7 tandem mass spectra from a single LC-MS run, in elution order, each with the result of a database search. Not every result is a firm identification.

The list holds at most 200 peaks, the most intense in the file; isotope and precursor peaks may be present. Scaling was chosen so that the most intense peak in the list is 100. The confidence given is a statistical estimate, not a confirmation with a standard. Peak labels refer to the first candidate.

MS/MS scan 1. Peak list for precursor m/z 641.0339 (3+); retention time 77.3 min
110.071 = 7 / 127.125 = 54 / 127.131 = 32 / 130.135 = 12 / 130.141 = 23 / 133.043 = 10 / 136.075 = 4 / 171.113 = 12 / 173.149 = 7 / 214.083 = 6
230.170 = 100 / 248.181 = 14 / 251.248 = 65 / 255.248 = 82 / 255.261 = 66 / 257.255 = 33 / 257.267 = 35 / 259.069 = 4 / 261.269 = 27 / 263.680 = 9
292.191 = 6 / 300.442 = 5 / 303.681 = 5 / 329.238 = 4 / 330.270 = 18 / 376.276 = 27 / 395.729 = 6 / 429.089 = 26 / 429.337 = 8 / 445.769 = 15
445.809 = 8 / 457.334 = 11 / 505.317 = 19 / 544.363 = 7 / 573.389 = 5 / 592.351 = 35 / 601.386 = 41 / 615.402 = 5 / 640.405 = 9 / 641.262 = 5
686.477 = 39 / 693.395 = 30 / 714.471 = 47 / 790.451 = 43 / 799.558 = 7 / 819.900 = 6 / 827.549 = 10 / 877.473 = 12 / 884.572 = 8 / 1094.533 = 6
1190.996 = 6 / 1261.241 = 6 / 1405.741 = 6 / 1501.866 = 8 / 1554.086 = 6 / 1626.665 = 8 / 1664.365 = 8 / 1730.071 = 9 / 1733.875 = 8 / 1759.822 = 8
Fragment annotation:
  376.276 y1
  505.317 y2
  592.351 y3
  693.395 y4
  790.451 y5
  395.729 y5++
  877.473 y6
  1094.533 y8
  457.334 b2
  544.363 b3
  601.386 b4
  714.471 b5
  827.549 b6
  884.572 b7
  263.680 b3-H2O++
  292.191 b4-H2O++
  330.270 a1
  429.337 a2
  573.389 a4
  686.477 a5
  799.558 a6
  133.043 imm C(cam)
  230.170 tag ion
  127.125 tag reporter
  127.131 tag reporter
  130.135 tag reporter
  130.141 tag reporter
Interpretation: K[TMT6plex]VSGLLGC[Carbamidomethyl]SPTSEK[TMT6plex]
Assignment confidence: probable, 95%
Modifications: a TMT 6/10/11-plex tag on K1, carbamidomethylation on C8 and a TMT 6/10/11-plex tag on K14
Bond coverage: 12 of 13
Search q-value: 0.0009
Order not fixed by the main ion series: K1-V2

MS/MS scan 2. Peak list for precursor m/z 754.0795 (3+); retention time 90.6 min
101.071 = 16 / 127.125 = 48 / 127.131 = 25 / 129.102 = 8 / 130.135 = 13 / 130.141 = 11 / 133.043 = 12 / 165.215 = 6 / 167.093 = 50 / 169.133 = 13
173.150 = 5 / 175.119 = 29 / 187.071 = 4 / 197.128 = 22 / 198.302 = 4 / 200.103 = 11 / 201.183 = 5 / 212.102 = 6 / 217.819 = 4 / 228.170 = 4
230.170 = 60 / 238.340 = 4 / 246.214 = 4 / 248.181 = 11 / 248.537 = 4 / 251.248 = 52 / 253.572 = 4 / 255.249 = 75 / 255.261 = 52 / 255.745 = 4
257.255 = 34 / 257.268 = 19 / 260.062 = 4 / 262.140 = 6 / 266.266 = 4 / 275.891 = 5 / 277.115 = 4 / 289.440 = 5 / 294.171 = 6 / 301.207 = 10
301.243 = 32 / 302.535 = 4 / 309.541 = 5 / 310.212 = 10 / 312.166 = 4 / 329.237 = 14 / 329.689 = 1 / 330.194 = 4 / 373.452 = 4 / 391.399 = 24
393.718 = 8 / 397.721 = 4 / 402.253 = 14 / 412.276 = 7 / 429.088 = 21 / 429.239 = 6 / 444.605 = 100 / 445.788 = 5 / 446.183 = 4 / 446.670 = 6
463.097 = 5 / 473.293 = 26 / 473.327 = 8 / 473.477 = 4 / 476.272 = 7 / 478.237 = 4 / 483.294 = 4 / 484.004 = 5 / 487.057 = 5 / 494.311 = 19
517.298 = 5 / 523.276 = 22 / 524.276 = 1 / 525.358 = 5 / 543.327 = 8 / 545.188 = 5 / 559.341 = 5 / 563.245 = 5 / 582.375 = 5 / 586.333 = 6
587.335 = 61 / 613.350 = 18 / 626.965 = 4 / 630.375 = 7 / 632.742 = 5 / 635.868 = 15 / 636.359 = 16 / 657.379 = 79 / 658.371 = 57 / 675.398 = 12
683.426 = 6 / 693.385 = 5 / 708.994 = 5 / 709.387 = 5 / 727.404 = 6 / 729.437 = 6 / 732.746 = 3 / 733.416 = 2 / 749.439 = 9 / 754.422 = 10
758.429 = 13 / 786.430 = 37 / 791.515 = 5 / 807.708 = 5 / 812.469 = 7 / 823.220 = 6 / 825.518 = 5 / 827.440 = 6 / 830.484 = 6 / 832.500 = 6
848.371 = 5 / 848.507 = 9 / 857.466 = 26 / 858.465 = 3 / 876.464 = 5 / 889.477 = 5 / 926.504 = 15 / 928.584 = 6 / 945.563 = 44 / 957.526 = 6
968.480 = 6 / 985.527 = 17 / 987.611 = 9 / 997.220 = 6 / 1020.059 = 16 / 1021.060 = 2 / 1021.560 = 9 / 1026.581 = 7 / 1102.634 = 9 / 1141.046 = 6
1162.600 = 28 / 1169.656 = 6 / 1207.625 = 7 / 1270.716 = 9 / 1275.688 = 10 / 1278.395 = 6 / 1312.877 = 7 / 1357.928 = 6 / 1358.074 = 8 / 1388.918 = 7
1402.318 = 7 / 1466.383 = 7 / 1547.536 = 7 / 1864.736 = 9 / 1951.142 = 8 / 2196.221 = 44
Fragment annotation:
  175.119 y1
  523.276 y4
  262.140 y4++
  636.359 y5
  749.439 y6
  848.507 y7
  945.563 y8
  1162.600 y10
  1275.688 y11
  301.207 b1
  402.253 b2
  473.293 b3
  587.335 b4
  658.371 b5
  786.430 b6
  857.466 b7
  985.527 b8
  312.166 y3-NH3
  559.341 a4
  630.375 a5
  957.526 a8
  310.212 internal PVI
  101.071 imm Q
  133.043 imm C(cam)
  230.170 tag ion
  127.125 tag reporter
  127.131 tag reporter
  130.135 tag reporter
  130.141 tag reporter
  524.276 y4 13C
  858.465 b7 13C
Interpretation: [TMT6plex]-ATANAQAQLGC[Carbamidomethyl]PVIIH[Carbamidomethyl]PGR
Assignment confidence: favoured, 70%

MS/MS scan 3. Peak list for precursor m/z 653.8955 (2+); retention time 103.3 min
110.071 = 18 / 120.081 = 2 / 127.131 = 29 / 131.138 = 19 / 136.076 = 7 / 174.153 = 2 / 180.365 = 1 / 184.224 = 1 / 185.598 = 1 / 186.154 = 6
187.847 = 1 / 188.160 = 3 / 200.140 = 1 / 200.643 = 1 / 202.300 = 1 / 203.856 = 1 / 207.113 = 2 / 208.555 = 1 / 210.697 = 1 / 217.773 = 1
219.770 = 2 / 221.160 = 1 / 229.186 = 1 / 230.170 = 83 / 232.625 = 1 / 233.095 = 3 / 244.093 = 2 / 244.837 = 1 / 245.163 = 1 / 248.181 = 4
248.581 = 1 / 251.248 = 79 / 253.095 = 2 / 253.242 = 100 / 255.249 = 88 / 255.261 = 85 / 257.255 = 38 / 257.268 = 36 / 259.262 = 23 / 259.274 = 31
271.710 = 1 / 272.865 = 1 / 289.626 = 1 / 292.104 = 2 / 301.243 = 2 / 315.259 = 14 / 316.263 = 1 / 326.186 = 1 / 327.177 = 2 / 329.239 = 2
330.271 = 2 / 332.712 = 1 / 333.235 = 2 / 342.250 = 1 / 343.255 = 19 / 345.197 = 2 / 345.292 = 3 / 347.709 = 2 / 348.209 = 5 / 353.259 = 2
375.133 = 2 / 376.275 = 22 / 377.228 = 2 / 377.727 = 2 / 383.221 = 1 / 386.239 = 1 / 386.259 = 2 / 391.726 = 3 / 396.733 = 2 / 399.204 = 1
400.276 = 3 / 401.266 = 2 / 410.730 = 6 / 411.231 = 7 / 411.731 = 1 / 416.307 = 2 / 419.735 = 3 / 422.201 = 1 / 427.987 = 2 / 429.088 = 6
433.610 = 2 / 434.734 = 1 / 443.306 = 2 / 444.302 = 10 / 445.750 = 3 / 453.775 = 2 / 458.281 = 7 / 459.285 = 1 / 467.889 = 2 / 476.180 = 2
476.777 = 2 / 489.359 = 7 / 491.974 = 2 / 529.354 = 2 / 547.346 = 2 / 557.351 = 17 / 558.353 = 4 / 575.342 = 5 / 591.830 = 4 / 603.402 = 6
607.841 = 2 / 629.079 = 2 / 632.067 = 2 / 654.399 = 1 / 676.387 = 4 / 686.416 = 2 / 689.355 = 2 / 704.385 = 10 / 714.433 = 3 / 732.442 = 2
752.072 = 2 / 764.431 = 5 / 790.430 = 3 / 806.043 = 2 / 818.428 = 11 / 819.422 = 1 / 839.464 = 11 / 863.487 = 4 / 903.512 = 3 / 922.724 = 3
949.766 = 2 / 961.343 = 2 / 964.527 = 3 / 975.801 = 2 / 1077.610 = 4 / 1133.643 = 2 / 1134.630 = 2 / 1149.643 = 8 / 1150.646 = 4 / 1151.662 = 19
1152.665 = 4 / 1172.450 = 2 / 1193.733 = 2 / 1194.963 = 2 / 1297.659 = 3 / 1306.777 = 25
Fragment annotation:
  376.275 y1
  489.359 y2
  603.402 y3
  732.442 y4
  863.487 y5
  964.527 y6
  343.255 b1
  444.302 b2
  575.342 b3
  704.385 b4
  818.428 b5
  714.433 y4-H2O
  315.259 a1
  416.307 a2
  547.346 a3
  676.387 a4
  790.430 a5
  1306.777 p
  230.170 tag ion
  127.131 tag reporter
  131.138 tag reporter
  316.263 a1 13C
Interpretation: [TMT6plex]-LTMENIK[TMT6plex]
Assignment confidence: probable, 85%
Modifications: a TMT 6/10/11-plex tag on the N-terminus and a TMT 6/10/11-plex tag on K7
Bond coverage: 6 of 6
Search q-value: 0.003
Order not fixed by the main ion series: none

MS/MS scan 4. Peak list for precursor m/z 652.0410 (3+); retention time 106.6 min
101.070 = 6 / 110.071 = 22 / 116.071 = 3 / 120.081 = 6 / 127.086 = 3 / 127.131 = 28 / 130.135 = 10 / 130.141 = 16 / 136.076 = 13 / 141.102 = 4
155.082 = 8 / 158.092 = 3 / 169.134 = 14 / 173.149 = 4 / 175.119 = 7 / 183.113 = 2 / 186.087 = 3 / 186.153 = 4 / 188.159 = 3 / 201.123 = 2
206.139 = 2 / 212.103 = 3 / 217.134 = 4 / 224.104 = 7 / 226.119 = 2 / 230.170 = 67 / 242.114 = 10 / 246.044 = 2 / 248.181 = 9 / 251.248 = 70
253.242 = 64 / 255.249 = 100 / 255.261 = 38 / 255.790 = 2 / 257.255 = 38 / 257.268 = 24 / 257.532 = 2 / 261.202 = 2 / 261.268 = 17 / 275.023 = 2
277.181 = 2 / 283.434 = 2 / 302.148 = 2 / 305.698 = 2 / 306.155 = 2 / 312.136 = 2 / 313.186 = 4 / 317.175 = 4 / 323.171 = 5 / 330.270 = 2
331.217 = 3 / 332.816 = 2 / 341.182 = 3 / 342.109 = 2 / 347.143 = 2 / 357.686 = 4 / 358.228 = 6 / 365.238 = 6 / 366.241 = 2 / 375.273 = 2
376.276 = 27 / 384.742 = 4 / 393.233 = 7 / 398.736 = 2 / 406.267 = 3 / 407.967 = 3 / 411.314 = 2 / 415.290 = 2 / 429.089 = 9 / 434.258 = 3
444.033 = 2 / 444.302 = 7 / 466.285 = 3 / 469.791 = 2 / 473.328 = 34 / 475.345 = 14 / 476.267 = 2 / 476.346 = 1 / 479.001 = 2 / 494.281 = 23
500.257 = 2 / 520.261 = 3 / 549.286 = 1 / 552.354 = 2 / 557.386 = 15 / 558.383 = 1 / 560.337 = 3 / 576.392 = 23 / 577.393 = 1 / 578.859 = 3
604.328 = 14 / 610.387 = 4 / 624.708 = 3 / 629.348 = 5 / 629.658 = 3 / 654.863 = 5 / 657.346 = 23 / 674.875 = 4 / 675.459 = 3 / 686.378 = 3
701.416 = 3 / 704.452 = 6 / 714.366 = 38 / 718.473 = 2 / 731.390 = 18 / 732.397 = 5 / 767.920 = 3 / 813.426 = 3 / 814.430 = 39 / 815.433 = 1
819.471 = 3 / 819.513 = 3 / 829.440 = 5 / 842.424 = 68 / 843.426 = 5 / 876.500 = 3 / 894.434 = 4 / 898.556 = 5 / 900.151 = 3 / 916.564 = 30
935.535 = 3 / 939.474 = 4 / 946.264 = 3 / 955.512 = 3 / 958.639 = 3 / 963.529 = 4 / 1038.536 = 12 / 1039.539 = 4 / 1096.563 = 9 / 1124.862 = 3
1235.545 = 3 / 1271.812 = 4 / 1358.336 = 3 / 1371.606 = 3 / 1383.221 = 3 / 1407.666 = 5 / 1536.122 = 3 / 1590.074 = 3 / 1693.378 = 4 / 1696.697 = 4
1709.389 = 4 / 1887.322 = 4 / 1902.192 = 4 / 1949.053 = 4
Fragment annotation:
  376.276 y1
  473.328 y2
  610.387 y3
  305.698 y3++
  331.217 b1
  444.302 b2
  557.386 b3
  704.452 b4
  876.500 b6
  963.529 b7
  935.535 a7
  110.071 imm H
  120.081 imm F
  230.170 tag ion
  127.131 tag reporter
  130.135 tag reporter
  130.141 tag reporter
Interpretation: [TMT6plex]-TLIFDGSVNPAHPK[TMT6plex]
Assignment confidence: probable, 85%
Modifications: a TMT 6/10/11-plex tag on the N-terminus and a TMT 6/10/11-plex tag on K14
Bond coverage: 9 of 13
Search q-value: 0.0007
Order not fixed by the main ion series: D5-G6, V8-A11

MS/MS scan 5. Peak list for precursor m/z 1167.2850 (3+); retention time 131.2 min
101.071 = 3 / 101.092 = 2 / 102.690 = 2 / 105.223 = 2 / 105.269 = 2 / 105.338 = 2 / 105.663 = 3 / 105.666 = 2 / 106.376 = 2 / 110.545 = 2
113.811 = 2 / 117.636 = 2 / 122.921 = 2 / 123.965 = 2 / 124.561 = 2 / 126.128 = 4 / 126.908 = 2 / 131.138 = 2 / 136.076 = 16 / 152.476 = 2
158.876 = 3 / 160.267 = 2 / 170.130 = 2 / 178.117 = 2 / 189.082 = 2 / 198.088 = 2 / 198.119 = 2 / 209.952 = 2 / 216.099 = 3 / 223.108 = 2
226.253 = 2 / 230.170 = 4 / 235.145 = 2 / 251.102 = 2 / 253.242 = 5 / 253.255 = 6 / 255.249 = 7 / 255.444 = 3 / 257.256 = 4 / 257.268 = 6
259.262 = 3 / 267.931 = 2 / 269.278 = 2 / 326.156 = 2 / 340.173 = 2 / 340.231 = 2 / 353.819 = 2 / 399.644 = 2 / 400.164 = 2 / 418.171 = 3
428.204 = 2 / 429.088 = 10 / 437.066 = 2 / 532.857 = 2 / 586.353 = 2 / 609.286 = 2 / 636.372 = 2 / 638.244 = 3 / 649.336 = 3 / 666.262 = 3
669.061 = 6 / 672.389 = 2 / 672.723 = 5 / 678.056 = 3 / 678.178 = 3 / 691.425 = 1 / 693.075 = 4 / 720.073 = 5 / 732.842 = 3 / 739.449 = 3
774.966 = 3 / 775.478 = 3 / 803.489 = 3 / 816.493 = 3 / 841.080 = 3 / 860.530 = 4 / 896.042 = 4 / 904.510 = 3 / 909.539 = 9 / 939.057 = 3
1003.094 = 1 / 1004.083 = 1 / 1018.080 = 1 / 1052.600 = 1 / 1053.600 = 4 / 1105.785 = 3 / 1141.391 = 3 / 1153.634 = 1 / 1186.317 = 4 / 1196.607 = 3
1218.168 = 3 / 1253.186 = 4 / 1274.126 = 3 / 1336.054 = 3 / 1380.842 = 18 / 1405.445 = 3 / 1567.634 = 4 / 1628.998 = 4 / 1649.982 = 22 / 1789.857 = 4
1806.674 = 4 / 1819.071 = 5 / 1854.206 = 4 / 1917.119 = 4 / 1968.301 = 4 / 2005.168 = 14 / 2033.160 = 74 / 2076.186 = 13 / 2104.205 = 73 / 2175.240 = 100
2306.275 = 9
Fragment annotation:
  860.530 b4
  1380.842 b6
  739.449 b7++
  774.966 b8++
  1649.982 b9
  909.539 b11++
  2033.160 b13
  2104.205 b14
  1052.600 b14++
  2175.240 b15
  2306.275 b16
  1153.634 b16++
  816.493 b9-H2O++
  2005.168 a13
  198.088 internal SQ-H2O
  216.099 internal SQ
  223.108 internal SY-CO
  251.102 internal SY
  101.071 imm Q
  136.076 imm Y
  230.170 tag ion
  126.128 tag reporter
  131.138 tag reporter
Interpretation: [TMT6plex]-SK[TMT6plex]GEYK[TMT6plex]PATPASQAAMQSLYTASYVY
Assignment confidence: favoured, 75%

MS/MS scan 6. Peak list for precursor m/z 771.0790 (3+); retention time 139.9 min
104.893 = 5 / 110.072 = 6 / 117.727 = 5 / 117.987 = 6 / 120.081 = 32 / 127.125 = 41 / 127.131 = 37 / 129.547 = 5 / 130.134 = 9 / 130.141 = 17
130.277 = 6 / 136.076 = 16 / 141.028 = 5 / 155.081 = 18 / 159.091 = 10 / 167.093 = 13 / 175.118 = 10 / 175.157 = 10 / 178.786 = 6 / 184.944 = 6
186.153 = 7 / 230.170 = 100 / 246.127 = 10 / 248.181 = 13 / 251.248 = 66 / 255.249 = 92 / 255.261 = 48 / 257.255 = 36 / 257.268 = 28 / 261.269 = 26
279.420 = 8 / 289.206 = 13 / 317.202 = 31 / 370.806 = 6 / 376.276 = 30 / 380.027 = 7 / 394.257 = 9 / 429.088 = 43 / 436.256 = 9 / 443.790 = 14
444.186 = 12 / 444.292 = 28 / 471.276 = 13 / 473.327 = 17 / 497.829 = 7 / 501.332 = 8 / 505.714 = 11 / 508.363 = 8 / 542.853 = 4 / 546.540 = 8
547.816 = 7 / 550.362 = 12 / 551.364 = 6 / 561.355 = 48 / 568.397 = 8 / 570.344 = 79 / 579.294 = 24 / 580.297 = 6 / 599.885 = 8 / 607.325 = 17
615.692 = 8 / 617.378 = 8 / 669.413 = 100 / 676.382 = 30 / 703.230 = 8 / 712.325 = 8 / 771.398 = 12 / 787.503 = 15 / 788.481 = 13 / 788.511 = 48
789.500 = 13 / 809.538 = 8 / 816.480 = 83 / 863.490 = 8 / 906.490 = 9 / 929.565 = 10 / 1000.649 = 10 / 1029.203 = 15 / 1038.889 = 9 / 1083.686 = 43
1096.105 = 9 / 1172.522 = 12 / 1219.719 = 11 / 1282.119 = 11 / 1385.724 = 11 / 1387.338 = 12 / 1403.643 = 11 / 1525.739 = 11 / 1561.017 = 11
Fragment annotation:
  376.276 y1
  561.355 y3
  676.382 y4
  317.202 b1
  471.276 b3
  570.344 b4
  669.413 b5
  816.480 b6
  929.565 b7
  289.206 a1
  788.481 a6
  120.081 imm F
  136.076 imm Y
  230.170 tag ion
  127.125 tag reporter
  127.131 tag reporter
  130.134 tag reporter
  130.141 tag reporter
Interpretation: [TMT6plex]-SPGVVFLPGYGSNMN[Deamidated]GQK[TMT6plex]
Assignment confidence: favoured, 70%

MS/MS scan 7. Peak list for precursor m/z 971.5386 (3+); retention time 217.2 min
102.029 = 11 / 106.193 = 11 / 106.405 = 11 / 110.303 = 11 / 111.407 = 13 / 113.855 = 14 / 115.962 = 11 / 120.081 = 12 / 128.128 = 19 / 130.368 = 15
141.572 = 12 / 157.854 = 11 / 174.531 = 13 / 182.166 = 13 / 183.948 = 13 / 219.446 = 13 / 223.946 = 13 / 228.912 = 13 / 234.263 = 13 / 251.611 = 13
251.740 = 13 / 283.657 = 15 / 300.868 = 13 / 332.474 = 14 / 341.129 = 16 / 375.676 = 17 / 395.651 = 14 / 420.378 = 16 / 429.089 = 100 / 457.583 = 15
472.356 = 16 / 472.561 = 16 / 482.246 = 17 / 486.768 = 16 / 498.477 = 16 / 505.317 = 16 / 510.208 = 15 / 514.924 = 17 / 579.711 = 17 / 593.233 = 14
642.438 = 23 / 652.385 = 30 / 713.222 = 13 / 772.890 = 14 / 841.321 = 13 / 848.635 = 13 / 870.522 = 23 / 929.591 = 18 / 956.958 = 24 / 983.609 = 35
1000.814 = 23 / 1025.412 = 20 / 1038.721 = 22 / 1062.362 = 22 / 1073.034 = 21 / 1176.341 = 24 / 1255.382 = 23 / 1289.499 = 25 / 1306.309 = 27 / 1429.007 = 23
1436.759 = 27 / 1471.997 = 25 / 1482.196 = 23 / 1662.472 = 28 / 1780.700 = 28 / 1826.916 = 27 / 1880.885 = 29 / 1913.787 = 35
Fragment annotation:
  505.317 y2
  652.385 y3
  642.438 b4
  870.522 b6
  983.609 b7
  120.081 imm F
  128.128 tag reporter
Interpretation: [TMT6plex]-TLVVNNLSFSATEEVLQSVFEK[TMT6plex]
Assignment confidence: favoured, 80%

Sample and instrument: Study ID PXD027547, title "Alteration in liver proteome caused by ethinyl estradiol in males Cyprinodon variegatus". Organism: Cyprinodon variegatus. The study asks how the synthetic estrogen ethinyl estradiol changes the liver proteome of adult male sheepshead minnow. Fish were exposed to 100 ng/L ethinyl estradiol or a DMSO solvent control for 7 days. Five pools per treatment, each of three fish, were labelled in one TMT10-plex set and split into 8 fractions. Digestion protease: trypsin. The spectra were recorded on LTQ Orbitrap Elite.